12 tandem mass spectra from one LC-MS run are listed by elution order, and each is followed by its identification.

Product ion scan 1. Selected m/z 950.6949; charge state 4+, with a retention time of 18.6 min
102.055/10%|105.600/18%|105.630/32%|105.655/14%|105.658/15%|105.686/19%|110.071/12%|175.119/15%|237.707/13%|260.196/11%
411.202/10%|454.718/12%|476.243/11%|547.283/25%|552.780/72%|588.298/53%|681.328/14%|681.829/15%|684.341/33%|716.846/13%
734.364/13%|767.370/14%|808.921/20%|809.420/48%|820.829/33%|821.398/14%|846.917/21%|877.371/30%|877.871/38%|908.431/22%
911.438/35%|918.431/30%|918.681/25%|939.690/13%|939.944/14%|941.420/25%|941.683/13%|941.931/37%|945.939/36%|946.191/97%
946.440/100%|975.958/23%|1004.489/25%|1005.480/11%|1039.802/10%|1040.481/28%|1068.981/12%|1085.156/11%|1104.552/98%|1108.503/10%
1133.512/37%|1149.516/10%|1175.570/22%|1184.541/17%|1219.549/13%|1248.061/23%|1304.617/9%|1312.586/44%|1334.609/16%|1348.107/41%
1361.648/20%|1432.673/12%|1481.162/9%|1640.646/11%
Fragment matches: [(946.440, "parent-NH3++++ iso1"), (1104.552, "y10"), (946.191, "parent-NH3++++"), (552.780, "y10++"), (588.298, "y11++"), (1312.586, "b24++"), (1348.107, "b25++"), (1133.512, "b20++"), (945.939, "parent-H2O++++"), (911.438, "b16++"), (684.341, "y6"), (1040.481, "b18++"), (547.283, "y5"), (975.958, "b17++"), (1248.061, "b23++"), (908.431, "y8"), (846.917, "b15++"), (1361.648, "y13"), (175.119, "y1"), (681.829, "y13++ iso1"), (767.370, "y15++"), (821.398, "y7"), (681.328, "y13++"), (734.364, "b13++"), (716.846, "y14++"), (1219.549, "b22++"), (110.071, "H immonium"), (1068.981, "b19++"), (1432.673, "y14"), (454.718, "y8++"), (476.243, "y4"), (102.055, "a1"), (1108.503, "b31+++"), (411.202, "y7++"), (1304.617, "y12"), (1481.162, "b28-NH3++")]
Candidate: ERQIAERPAEETGPQEEEGETAGEAPVSHHAATER at M+1
ID confidence: 99%

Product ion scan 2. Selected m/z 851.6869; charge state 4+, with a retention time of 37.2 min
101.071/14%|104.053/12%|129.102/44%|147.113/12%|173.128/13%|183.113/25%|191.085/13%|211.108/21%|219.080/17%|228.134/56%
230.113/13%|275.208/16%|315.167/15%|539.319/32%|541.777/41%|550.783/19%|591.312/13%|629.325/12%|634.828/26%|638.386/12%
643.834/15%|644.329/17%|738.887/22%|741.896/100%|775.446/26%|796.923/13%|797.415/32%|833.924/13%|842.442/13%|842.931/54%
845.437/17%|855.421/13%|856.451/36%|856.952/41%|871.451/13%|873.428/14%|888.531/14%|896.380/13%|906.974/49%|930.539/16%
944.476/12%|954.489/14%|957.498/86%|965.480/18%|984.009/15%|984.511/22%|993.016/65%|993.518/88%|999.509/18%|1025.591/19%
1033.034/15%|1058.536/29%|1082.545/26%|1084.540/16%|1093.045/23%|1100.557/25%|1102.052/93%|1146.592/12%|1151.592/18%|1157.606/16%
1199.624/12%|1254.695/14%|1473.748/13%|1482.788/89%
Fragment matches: [(741.896, "y12++"), (1102.052, "y19++"), (1482.788, "y12"), (993.518, "y17++ iso1"), (957.498, "y16++"), (993.016, "y17++"), (228.134, "b2"), (906.974, "y15++"), (129.102, "y1-H2O"), (856.952, "y14++ iso1"), (541.777, "b10-H2O++"), (856.451, "y14++"), (539.319, "y4"), (797.415, "y13-NH3++"), (1058.536, "y18++"), (775.446, "y6"), (634.828, "b12-H2O++"), (1082.545, "b10-H2O"), (1100.557, "b10"), (1093.045, "y19-H2O++"), (984.511, "y17-NH3++"), (211.108, "b2-NH3"), (550.783, "b10++"), (1025.591, "y8"), (1151.592, "y20++"), (999.509, "b9"), (644.329, "b12++ iso1"), (219.080, "int. SM"), (275.208, "y2"), (315.167, "b3"), (643.834, "b12++"), (984.009, "y17-H2O++"), (101.071, "Q immonium"), (888.531, "y7"), (1254.695, "y10"), (591.312, "b11-H2O++"), (191.085, "int. SM-CO"), (796.923, "y13-H2O++"), (871.451, "b8"), (230.113, "int. QT"), (104.053, "M immonium"), (1199.624, "b11"), (147.113, "y1"), (629.325, "b6"), (638.386, "y5")]
Candidate: LNSEGKLEQTVSMATTTQPMTQHLHVTYKK at M+2
ID confidence: 99%

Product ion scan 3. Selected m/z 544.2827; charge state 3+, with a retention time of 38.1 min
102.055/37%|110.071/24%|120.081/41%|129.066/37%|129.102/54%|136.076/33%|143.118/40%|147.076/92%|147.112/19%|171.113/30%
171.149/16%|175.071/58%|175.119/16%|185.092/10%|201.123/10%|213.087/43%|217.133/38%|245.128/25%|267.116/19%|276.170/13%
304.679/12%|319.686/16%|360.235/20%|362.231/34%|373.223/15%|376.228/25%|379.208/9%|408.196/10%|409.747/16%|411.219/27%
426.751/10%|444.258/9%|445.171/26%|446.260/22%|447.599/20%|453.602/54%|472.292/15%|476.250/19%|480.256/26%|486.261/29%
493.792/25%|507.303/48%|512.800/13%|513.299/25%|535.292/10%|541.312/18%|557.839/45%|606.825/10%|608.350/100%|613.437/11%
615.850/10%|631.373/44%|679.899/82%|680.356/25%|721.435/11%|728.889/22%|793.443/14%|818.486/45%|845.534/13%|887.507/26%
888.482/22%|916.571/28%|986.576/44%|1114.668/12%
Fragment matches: [(608.350, "y5"), (147.076, "a2"), (679.899, "y12-H3PO4++"), (175.071, "b2"), (129.102, "y1-H2O"), (507.303, "y4"), (557.839, "y10-H3PO4++"), (818.486, "y7"), (631.373, "y11-H3PO4++"), (986.576, "y9-H3PO4"), (120.081, "F immonium"), (217.133, "int. PF-CO"), (486.261, "y12+++"), (887.507, "y8-H3PO4"), (245.128, "int. PF"), (680.356, "y11++"), (493.792, "y9-H3PO4++"), (728.889, "y12++"), (360.235, "y3"), (147.112, "y1"), (409.747, "y7++"), (373.223, "int. PFK"), (472.292, "int. PFKV"), (276.170, "int. FK"), (304.679, "y5++"), (1114.668, "y10-H3PO4"), (721.435, "y6"), (185.092, "int. SP"), (606.825, "y10++"), (444.258, "y8-H3PO4++")]
Candidate: SSPFKVS[Phospho]PLTFGRK
ID confidence: 99%

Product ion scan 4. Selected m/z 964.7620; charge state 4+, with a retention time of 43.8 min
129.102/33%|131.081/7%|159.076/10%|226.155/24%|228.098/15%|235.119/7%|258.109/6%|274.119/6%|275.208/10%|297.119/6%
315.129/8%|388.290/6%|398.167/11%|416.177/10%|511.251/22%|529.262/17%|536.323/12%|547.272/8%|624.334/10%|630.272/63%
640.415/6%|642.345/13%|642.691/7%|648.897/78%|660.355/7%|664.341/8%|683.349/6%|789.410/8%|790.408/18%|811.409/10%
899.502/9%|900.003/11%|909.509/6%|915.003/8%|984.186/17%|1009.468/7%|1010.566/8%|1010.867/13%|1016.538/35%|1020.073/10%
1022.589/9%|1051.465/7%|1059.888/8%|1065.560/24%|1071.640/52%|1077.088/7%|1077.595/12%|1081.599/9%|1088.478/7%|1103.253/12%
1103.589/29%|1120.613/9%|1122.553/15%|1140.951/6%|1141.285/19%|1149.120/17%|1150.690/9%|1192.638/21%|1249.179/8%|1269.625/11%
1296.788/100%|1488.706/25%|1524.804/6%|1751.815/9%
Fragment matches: [(1296.788, "y12"), (648.897, "y12++"), (1071.640, "y10"), (1016.538, "y30+++"), (129.102, "y1-H2O"), (1103.589, "y32+++ iso1"), (1065.560, "y31+++"), (226.155, "int. PK"), (1192.638, "y24++"), (1141.285, "y33+++ iso1"), (790.408, "b8-H2O iso1"), (1149.120, "y23++"), (984.186, "y29+++"), (529.262, "b6-H2O"), (228.098, "b3-H2O"), (642.345, "b7-H2O"), (1103.253, "y32+++"), (1077.595, "y21++ iso1"), (536.323, "y10++"), (159.076, "b2"), (275.208, "y2"), (1020.073, "y20++"), (416.177, "b5-H2O"), (1120.613, "y22++"), (915.003, "y18++"), (315.129, "b4-H2O"), (547.272, "b6"), (789.410, "b8-H2O"), (664.341, "int. PHSTQL"), (1249.179, "y25++"), (642.691, "y19+++"), (1077.088, "y21++"), (235.119, "int. PH"), (660.355, "b7"), (131.081, "a2"), (388.290, "y3"), (258.109, "int. AAD"), (1140.951, "y33+++")]
Candidate: GTSSTLLFPHSTQLSGSNLPSSTAADPKPGLTSEVLKK at M+2
ID confidence: 90%

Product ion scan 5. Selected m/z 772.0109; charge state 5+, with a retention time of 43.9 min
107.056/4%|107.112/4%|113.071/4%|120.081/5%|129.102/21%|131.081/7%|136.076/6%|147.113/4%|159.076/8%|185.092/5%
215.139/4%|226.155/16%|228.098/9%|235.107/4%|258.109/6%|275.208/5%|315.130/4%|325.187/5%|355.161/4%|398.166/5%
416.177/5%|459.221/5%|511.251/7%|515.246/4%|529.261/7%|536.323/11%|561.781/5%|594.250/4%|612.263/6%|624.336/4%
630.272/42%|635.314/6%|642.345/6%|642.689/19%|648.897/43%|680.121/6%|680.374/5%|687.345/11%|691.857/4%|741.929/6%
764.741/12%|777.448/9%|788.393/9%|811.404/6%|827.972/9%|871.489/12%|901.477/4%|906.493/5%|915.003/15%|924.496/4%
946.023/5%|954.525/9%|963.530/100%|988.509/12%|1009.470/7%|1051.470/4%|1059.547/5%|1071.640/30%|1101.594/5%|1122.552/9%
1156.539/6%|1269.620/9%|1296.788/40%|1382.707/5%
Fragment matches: [(963.530, "y19++"), (648.897, "y12++"), (1296.788, "y12"), (1071.640, "y10"), (129.102, "y1-H2O"), (642.689, "y19+++"), (226.155, "int. PK"), (915.003, "y18++"), (871.489, "y17++"), (536.323, "y10++"), (827.972, "y16++"), (228.098, "b3-H2O"), (954.525, "y19-H2O++"), (777.448, "y15++"), (159.076, "b2"), (131.081, "a2"), (529.261, "b6-H2O"), (642.345, "b7-H2O"), (741.929, "y14++"), (258.109, "int. AAD"), (906.493, "y18-NH3++"), (275.208, "y2"), (185.092, "int. PS"), (120.081, "F immonium"), (325.187, "int. NLP"), (416.177, "b5-H2O"), (315.130, "b4-H2O"), (355.161, "int. AADP"), (215.139, "int. TL"), (515.246, "int. PSSTAA"), (147.113, "y1")]
Candidate: GTSSTLLFPHSTQLSGSNLPSSTAADPKPGLTSEVLKK at M+2
ID confidence: 90%

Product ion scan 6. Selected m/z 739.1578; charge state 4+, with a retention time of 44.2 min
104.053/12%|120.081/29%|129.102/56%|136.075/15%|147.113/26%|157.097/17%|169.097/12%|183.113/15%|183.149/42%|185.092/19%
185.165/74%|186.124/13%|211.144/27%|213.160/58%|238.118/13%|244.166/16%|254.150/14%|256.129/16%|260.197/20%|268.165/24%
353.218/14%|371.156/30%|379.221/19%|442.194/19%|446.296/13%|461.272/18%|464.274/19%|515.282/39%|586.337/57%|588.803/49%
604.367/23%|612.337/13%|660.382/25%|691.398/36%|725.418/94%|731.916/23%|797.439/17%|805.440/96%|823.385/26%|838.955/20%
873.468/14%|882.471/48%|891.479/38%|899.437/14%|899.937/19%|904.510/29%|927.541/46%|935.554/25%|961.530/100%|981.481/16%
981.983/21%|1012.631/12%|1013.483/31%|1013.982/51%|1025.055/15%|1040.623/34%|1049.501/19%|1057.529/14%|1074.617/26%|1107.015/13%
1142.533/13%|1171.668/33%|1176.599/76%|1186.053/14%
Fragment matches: [(961.530, "y10"), (805.440, "y8"), (725.418, "b7"), (185.165, "int. VI-CO"), (213.160, "int. VI"), (586.337, "y12++"), (129.102, "y1-H2O"), (882.471, "b18-H2O++"), (183.149, "int. PL-CO"), (515.282, "b5"), (891.479, "b18++"), (691.398, "y7"), (1171.668, "y12"), (904.510, "y9"), (211.144, "int. PL"), (147.113, "y1"), (1074.617, "y11"), (935.554, "b9"), (268.165, "int. PIG"), (604.367, "y6"), (731.916, "b15++"), (838.955, "b17-H2O++"), (260.197, "y2"), (185.092, "int. SP"), (157.097, "int. GV"), (797.439, "b16++"), (256.129, "int. PAS"), (1025.055, "b21++"), (446.296, "y4"), (612.337, "b6"), (186.124, "int. GK"), (238.118, "int. PAS-H2O"), (104.053, "M immonium"), (169.097, "int. PA")]
Candidate: KSLGEPLPIGKPASSMTSPLGVNSSASVIK at M+1
ID confidence: 99%

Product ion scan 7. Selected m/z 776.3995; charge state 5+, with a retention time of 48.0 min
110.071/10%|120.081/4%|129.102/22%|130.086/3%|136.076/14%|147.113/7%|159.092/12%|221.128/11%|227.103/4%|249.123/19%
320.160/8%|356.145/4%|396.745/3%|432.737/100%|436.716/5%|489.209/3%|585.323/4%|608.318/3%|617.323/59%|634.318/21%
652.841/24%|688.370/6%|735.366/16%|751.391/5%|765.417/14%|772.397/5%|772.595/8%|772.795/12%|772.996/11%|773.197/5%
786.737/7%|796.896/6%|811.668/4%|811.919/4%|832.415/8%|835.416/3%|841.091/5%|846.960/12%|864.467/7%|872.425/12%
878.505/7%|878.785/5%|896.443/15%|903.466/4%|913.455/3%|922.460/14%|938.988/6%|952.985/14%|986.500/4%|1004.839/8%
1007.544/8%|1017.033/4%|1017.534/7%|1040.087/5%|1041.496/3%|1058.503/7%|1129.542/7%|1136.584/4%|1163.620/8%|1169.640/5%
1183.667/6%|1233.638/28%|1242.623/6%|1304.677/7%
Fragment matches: [(432.737, "b7++"), (129.102, "y1-H2O"), (634.318, "y5"), (735.366, "y6"), (896.443, "b16++"), (922.460, "y15++"), (952.985, "b17++"), (136.076, "Y immonium"), (872.425, "y7"), (159.092, "W immonium"), (772.795, "parent-NH3^5 iso1"), (772.996, "parent-NH3^5 iso2"), (110.071, "H immonium"), (772.595, "parent-NH3^5"), (832.415, "b15++"), (1004.839, "y26+++"), (786.737, "b21+++"), (1058.503, "y8"), (864.467, "b7"), (1129.542, "y9"), (147.113, "y1"), (1017.534, "b18++ iso1"), (1242.623, "y10"), (688.370, "b12++"), (796.896, "b14++"), (773.197, "parent-NH3^5 iso3"), (878.785, "b23+++"), (436.716, "y7++"), (841.091, "b22+++"), (772.397, "parent-H2O^5"), (986.500, "y16++"), (1017.033, "b18++"), (227.103, "int. PE"), (120.081, "F immonium"), (489.209, "int. PNNY"), (913.455, "y15-H2O++"), (130.086, "y1-NH3")]
Candidate: LPERRPDPATIEGC[Carbamidomethyl]AQLKPNNYLLAWHTPFNEK at M+2
ID confidence: 99%

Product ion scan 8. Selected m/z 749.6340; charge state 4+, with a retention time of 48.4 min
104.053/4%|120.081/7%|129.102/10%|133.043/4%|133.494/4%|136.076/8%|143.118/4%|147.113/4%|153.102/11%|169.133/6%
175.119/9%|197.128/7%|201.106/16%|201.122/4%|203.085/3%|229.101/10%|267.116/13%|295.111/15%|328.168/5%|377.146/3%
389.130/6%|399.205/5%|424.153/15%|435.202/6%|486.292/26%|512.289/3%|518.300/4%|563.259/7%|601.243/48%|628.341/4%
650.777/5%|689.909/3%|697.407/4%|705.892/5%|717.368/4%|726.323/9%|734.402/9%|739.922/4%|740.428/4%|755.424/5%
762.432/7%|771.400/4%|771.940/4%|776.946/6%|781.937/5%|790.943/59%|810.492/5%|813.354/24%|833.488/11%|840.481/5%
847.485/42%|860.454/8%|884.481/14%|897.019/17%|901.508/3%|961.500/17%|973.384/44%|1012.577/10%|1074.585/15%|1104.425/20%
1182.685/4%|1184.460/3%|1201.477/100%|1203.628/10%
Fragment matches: [(1201.477, "y9"), (790.943, "b14++"), (601.243, "y9++"), (973.384, "y7"), (847.485, "b15++"), (813.354, "y6"), (1104.425, "y8"), (897.019, "b16++"), (201.106, "int. PM-CO"), (884.481, "b7"), (229.101, "int. PM"), (1012.577, "b8"), (175.119, "y1"), (726.323, "y5"), (136.076, "Y immonium"), (563.259, "y4"), (197.128, "int. PV"), (762.432, "b13++"), (169.133, "int. PV-CO"), (435.202, "y3"), (389.130, "int. PMC[Carbamidomethyl]"), (781.937, "b14-H2O++"), (705.892, "b12++"), (399.205, "int. PVMA"), (328.168, "int. PVM"), (650.777, "y10++"), (133.043, "C(cam) immonium"), (104.053, "M immonium"), (771.400, "b6"), (203.085, "int. MA"), (512.289, "int. PVMAL"), (1184.460, "y9-NH3")]
Candidate: KLDREEIKPVMALGIVPMC[Carbamidomethyl]SYQMER at M+2
ID confidence: 99%

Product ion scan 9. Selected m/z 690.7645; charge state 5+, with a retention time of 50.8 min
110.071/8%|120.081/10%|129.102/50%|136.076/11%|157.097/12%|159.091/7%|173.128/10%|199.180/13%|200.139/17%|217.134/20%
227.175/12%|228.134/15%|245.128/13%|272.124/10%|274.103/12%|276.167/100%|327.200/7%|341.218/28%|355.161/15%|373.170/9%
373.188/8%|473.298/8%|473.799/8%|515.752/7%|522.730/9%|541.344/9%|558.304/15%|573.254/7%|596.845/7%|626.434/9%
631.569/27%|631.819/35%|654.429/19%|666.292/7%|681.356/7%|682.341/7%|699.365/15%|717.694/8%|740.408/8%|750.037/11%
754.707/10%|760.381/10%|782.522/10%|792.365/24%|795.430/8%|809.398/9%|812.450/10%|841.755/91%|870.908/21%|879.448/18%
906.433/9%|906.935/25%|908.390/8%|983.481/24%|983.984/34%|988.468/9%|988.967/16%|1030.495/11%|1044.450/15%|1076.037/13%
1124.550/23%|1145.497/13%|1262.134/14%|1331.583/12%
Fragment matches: [(276.167, "y2"), (841.755, "y22+++"), (129.102, "a2"), (983.984, "y17++ iso1"), (341.218, "int. NLL"), (983.481, "y17++"), (792.365, "y7"), (870.908, "y15++"), (217.134, "int. PF-CO"), (879.448, "y23+++"), (200.139, "int. NL-CO"), (699.365, "b7"), (355.161, "b4-H2O"), (1044.450, "y9"), (228.134, "int. NL"), (558.304, "int. PFQGK"), (1262.134, "y22++"), (199.180, "int. LL-CO"), (1145.497, "y10"), (1076.037, "y19++"), (245.128, "int. PF"), (274.103, "int. GDT"), (227.175, "int. LL"), (157.097, "b2"), (1331.583, "y11"), (120.081, "F immonium"), (272.124, "b3"), (760.381, "y20+++"), (812.450, "b8"), (522.730, "y9++"), (809.398, "y21+++"), (373.170, "b4"), (110.071, "H immonium"), (373.188, "int. PFQ"), (717.694, "y19+++"), (795.430, "b8-NH3"), (681.356, "b7-H2O"), (573.254, "y10++"), (327.200, "int. VNL"), (682.341, "b7-NH3"), (159.091, "W immonium"), (666.292, "y11++")]
Candidate: VGDTVNLLIPFQGKPKPQAIWTHDGC[Carbamidomethyl]ALDTR at M+2
ID confidence: 99%

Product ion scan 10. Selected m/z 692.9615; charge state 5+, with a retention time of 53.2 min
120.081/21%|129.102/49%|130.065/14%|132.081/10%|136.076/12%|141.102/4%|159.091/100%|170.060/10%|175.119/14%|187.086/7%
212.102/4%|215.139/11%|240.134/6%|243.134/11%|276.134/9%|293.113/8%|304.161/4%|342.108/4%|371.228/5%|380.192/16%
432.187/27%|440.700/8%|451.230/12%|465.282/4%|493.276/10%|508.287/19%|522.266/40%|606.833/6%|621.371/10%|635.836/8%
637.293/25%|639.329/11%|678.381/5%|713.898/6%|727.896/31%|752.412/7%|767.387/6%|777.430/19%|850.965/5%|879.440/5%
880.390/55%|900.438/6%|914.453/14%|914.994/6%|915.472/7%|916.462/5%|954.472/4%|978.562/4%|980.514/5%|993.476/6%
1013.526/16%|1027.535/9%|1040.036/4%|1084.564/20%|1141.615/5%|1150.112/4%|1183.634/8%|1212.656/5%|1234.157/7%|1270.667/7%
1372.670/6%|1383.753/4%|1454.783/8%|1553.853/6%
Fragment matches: [(159.091, "W immonium"), (880.390, "y7"), (522.266, "y4"), (727.896, "b13++"), (432.187, "y7-NH3++"), (637.293, "y5"), (120.081, "F immonium"), (777.430, "b14++"), (380.192, "int. PGGPA"), (175.119, "y1"), (451.230, "y3"), (136.076, "Y immonium"), (215.139, "a2"), (243.134, "b2"), (493.276, "int. PGGPAL"), (276.134, "int. FQ"), (440.700, "y7++"), (293.113, "int. YE"), (1454.783, "b13"), (635.836, "b11++"), (1234.157, "b23++"), (1270.667, "b11"), (1553.853, "b14"), (1372.670, "y13"), (914.994, "b16++"), (993.476, "y8"), (850.965, "b15++"), (371.228, "b3"), (1141.615, "b10"), (980.514, "b17++"), (304.161, "y2"), (978.562, "b9"), (1383.753, "b12"), (1150.112, "b21++"), (212.102, "int. PGG")]
Candidate: LEKPPKEGVYELAVFQMKPGGPALWGDAFER at M+1
ID confidence: 99%

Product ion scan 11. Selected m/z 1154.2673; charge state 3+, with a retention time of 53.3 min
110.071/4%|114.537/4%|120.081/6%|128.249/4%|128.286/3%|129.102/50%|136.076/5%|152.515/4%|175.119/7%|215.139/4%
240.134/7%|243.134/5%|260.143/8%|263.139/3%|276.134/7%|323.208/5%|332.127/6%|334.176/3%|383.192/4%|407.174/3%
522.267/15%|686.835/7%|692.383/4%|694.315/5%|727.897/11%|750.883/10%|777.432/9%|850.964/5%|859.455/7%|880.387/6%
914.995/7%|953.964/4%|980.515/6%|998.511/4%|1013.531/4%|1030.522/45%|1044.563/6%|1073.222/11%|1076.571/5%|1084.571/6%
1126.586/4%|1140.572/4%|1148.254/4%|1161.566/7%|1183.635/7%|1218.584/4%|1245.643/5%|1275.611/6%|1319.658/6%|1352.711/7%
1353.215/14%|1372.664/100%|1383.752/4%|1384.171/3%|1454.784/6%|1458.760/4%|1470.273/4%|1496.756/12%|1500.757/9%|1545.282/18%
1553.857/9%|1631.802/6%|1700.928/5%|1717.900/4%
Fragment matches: [(1372.664, "y13"), (1030.522, "y28+++"), (1545.282, "y28++"), (522.267, "y4"), (1496.756, "y27++"), (1073.222, "y29+++"), (727.897, "b13++"), (750.883, "y14++"), (777.432, "b14++"), (1500.757, "y14"), (1553.857, "b14"), (260.143, "int. MK"), (175.119, "y1"), (686.835, "y13++"), (276.134, "int. FQ"), (1161.566, "y10"), (914.995, "b16++"), (1631.802, "y15"), (1319.658, "y24++"), (1084.571, "b19-NH3++"), (980.515, "b17++"), (1044.563, "b18++"), (880.387, "y7"), (1275.611, "y12"), (1454.784, "b13"), (120.081, "F immonium"), (136.076, "Y immonium"), (323.208, "int. KPP"), (1700.928, "b15"), (243.134, "b2"), (850.964, "b15++"), (694.315, "y6"), (953.964, "y17++"), (1148.254, "parent-NH3+++"), (1218.584, "y11"), (215.139, "a2"), (1383.752, "b12"), (692.383, "b12++"), (1384.171, "y25++"), (263.139, "int. VY"), (407.174, "int. FQM")]
Candidate: LEKPPKEGVYELAVFQMKPGGPALWGDAFER at M+1
ID confidence: 99%

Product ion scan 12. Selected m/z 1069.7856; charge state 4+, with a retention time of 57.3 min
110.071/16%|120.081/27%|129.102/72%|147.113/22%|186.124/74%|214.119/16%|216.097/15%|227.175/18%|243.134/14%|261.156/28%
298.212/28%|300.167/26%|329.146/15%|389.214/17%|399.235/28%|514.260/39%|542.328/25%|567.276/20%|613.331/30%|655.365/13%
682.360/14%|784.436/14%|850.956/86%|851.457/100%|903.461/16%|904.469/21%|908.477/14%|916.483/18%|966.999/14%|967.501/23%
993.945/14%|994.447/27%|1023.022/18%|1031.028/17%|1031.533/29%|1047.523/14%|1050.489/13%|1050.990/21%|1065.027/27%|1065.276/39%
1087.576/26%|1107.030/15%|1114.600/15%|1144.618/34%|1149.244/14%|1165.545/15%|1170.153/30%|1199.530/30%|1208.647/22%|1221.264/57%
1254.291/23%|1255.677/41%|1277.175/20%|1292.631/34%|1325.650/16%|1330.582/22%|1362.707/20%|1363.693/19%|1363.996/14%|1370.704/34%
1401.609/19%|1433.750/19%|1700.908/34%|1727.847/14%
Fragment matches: [(851.457, "y24+++"), (850.956, "y17++"), (186.124, "b2"), (129.102, "y1-H2O"), (514.260, "b5"), (1700.908, "y17"), (613.331, "b6"), (1031.533, "y20++ iso1"), (399.235, "b4"), (261.156, "y3"), (120.081, "F immonium"), (994.447, "b17++ iso1"), (300.167, "b3"), (1087.576, "y21++"), (967.501, "y19++ iso1"), (147.113, "y1"), (1050.990, "b18++ iso1"), (1362.707, "y13"), (1433.750, "y14"), (916.483, "y18++"), (227.175, "int. IL"), (389.214, "y4"), (1031.028, "y20++"), (110.071, "H immonium"), (214.119, "int. NV"), (329.146, "int. NVD"), (1114.600, "y11"), (1107.030, "b19++"), (784.436, "y8"), (993.945, "b17++"), (966.999, "y19++"), (243.134, "int. EI"), (1050.489, "b18++")]
Candidate: GKNVDVSENEMEEIFHQILQTMPGIATFSSRPQAVQGGK at M+3
ID confidence: 99%

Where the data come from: The sample originates from Homo sapiens. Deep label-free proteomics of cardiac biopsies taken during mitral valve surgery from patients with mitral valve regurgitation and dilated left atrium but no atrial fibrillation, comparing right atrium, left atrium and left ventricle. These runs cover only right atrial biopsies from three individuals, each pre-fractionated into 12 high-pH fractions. Protein cleavage by trypsin. Mass spectrometer: Q Exactive. Fragmentation method: HCD.